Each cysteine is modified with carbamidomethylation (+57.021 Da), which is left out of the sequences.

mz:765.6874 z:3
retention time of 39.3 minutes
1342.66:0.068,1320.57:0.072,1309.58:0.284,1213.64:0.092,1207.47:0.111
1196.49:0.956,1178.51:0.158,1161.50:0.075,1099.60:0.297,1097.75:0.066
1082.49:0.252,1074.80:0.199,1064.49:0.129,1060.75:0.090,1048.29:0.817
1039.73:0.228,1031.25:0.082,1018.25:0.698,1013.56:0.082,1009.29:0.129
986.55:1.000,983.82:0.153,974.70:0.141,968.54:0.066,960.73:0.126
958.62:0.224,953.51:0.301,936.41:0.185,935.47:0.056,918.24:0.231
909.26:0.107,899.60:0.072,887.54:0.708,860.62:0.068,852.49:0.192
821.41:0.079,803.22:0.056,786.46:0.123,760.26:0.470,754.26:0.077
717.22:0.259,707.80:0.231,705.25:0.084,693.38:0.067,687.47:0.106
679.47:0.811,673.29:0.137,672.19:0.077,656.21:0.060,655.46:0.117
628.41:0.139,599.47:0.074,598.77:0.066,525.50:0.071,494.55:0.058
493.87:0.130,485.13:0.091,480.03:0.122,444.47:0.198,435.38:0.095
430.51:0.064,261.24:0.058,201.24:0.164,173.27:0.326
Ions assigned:
y_2+	261.24
y_5+	628.41
y_7+	852.49
y_8+	953.51
y_9+	1082.49
y_10+	1196.49
y_11+	1309.58
y_11++	655.46
y_12++	705.25
y_17++	983.82
y_18++	1048.29
y_19++	1097.75
b_2+	201.24
b_8+	887.54
b_8++	444.47
b_9+	986.55
b_9++	493.87
b_10+	1099.60
b_11+	1213.64
b_12+	1342.66
b_12++	672.19
b_17++	960.73
b_18++	1018.25
b_18+++	679.47
b_19++	1074.80
y_8-H2O+	935.47
y_9-H2O+	1064.49
y_10-H2O+	1178.51
y_17-H2O++	974.70
b_9-H2O+	968.54
a_2+	173.27
Peptide candidates:
1) TVETRDGQVINETSHHDDLE, 99%
Modifications: none | Molecular formula: C93H147N29O39 | Theoretical neutral mass: 2294.0411 Da | Mass error: -0.3 ppm | Intensity explained: 69% | Source protein: Vimentin (VIM, A0A6J0UNM8) | Organism: Pogona vitticeps | Precursor neutral mass: 2294.040 Da

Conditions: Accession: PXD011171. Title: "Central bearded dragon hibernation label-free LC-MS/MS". The sample material stems from Pogona vitticeps. The protease used was trypsin. Spectrometer: Orbitrap Fusion Lumos. Expect fragment mass errors of up to 0.5 m/z.